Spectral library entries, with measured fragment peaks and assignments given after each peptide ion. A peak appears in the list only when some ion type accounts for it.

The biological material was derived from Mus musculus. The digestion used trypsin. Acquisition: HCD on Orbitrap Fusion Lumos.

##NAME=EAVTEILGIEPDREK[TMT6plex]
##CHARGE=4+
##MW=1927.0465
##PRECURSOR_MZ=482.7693
| m/z | I | Ion |
| :-: | :-: | :-: |
| 143.117 | 20 | AV-CO internal |
| 171.112 | 7 | AV internal |
| 201.086 | 9 | b2+ |
| 230.170 | 28 | intact tag |
| 231.097 | 15 | TE internal |
| 331.213 | 19 | y3++ |
| 376.275 | 20 | y1+ |
| 383.192 | 11 | b4-H2O+ |
| 428.740 | 7 | y5-NH3++ |
| 437.253 | 46 | y5++ |
| 501.774 | 16 | y6++ |
| 505.318 | 11 | y2+ |
| 512.234 | 13 | b5-H2O+ |
| 530.245 | 8 | b5+ |
| 558.316 | 7 | y7++ |
| 586.827 | 80 | y8++ |
| 587.328 | 100 | y8++ 13C |
| 643.369 | 18 | y9++ |
| 759.419 | 7 | y4-NH3+ |
| 856.472 | 11 | y5-NH3+ |
Assignment confidence: 99%